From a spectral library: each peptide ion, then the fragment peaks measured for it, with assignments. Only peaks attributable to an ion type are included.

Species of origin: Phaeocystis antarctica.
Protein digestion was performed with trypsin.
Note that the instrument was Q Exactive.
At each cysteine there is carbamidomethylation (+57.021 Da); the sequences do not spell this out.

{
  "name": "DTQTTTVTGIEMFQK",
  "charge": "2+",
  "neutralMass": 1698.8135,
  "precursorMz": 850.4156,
  "MZ": [120.0804,129.1019,130.0860,147.1126,171.1123,189.0874,199.0707,212.1024,230.1131,258.1442,275.1705,327.1282,422.2372,428.1791,446.1856,529.2227,553.2795,682.3190,852.4255,953.4738,1052.5480,1153.5919,1254.6511,1355.7031],
  "RelativeIntensity": [22.52,39.89,15.52,19.20,20.65,14.23,46.00,23.16,23.34,24.66,13.29,25.76,50.44,17.52,24.49,17.75,56.69,43.92,55.08,100.00,24.00,50.78,18.35,58.15],
  "assignment": ["immonium F","y1-H2O","y1-NH3","y1","int. GI","a2","b2-H2O","int. TQ-H2O","int. TQ","y2-NH3","y2","b3-H2O","y3","b4-H2O","b4","b5-H2O","y4","y5","y7","y8","y9","y10","y11","y12"]
}
How sure: 99%

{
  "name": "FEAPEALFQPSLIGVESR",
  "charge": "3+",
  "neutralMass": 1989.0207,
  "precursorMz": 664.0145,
  "MZ": [101.0711,102.0552,120.0807,129.1021,157.0970,167.0807,169.0968,171.1122,173.1282,175.1187,185.0916,199.1069,201.1228,227.1017,249.1223,262.1500,276.1334,277.1171,298.1387,547.2836,645.2855,660.3660,773.4484,860.4774,957.5339],
  "RelativeIntensity": [14.79,14.38,100.00,32.28,13.11,8.48,6.73,6.53,14.01,18.87,18.73,6.85,13.94,20.06,14.71,11.51,9.03,12.59,19.12,22.79,6.36,14.61,6.87,7.07,33.84],
  "assignment": ["immonium Q","immonium E","immonium F","int. GV-CO","int. GV","int. PS-H2O","int. AP","int. IG","int. SL-CO","y1","int. PS","int. PE-CO","int. SL","int. PE","a2","y2","int. FQ","b2","int. EAP","y5","b6","y6","y7","y8","y9"]
}
How sure: 99%

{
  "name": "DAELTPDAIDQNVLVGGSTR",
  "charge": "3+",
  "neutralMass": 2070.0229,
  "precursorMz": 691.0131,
  "MZ": [159.0759,175.1187,187.0710,197.1282,201.1228,213.0864,215.1385,229.1175,284.1230,316.1132,420.2206,426.2703,429.1978,477.2410,512.2339,530.2463,576.3092,689.3926,788.4572,902.5068,1030.5614,1145.5880],
  "RelativeIntensity": [20.95,11.09,31.74,11.92,100.00,13.09,9.12,25.15,24.23,45.39,8.81,33.76,8.34,64.11,18.82,13.21,51.56,67.63,12.05,14.15,9.33,17.92],
  "assignment": ["a2","y1","b2","int. LT-H2O","int. ID-CO","int. PD","int. LT","int. ID","int. PDA","b3","y4","int. NVLV","b4","y5","b5-H2O","b5","y6","y7","y8","y9","y10","y11"]
}
How sure: 99%

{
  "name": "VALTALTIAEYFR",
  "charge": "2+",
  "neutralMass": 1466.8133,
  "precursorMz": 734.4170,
  "MZ": [102.0546,120.0804,136.0750,143.1171,157.1329,171.1118,173.0909,175.1185,185.1273,187.1430,197.1271,215.1386,268.1638,284.1953,286.1743,357.2110,485.2475,614.2890,685.3270,899.4556,1012.5407,1083.5719,1184.6262],
  "RelativeIntensity": [16.38,94.38,53.61,50.54,22.97,98.97,9.20,53.12,40.67,27.51,27.03,34.52,50.59,20.68,34.38,21.39,26.54,10.57,48.44,100.00,60.21,59.96,50.63],
  "assignment": ["immonium E","immonium F","immonium Y","a2","int. AL-CO","b2","int. TA","y1","int. AL","int. LT-CO","int. LT-H2O","int. LT","int. ALT-H2O","b3","int. ALT","int. ALTA","y3","y4","y5","y7","y8","y9","y10"]
}
How sure: 99%